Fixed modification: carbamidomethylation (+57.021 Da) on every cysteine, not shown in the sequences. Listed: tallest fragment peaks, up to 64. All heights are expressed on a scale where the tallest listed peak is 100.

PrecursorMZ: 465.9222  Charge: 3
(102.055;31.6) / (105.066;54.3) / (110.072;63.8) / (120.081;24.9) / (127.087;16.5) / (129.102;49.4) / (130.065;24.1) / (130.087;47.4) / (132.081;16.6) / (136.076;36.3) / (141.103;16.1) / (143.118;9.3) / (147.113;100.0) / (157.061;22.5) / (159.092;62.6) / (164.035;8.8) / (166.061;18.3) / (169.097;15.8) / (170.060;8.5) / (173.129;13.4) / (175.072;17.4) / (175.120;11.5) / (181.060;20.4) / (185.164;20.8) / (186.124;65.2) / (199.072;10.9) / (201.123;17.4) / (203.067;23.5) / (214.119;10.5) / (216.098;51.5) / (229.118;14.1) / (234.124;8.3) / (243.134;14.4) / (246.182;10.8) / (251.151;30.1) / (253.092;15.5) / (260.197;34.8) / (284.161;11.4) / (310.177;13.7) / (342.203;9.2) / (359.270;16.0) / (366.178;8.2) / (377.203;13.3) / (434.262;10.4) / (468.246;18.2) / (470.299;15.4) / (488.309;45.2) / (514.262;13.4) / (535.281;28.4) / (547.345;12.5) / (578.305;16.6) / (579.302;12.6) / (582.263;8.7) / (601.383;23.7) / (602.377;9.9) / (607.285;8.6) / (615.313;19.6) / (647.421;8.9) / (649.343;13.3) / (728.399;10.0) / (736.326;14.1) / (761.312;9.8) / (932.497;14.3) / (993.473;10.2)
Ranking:
1) NVIHDSEIEVIK (0.99)
Monoisotopic mass: 1394.7405 Da
Mass error: +3.0 ppm
Matched intensity: 39%
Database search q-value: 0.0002
Precursor neutral mass: 1394.745 Da
Annotation: 147.113: y1, 186.124: a2, 110.072: imm. H, 129.102: y1-H2O, 130.087: y1-NH3, 488.309: y4, 260.197: y2, 102.055: imm. E, 535.281: y9^2+, 359.270: y3, 470.299: y4-H2O, 932.497: y8, 310.177: b3-NH3, 214.119: b2, 342.203: internal-IEV, 366.178: internal-IHD
Probably mixed in: LAHANAAVVLSTVK, 3+, precursor 465.28. Ions: 246.182: y2, 434.262: y4, 547.345: y5, 578.305: b6, 649.343: b7

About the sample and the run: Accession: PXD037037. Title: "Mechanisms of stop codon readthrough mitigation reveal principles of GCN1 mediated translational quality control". Species in the dataset: Caenorhabditis elegans and Homo sapiens. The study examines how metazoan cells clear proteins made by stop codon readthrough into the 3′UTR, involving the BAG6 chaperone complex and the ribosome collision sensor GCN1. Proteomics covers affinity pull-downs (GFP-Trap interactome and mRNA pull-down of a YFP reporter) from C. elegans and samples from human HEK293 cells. Digested with trypsin. For these measurements the instrument was Q Exactive HF and fragmentation was done by HCD.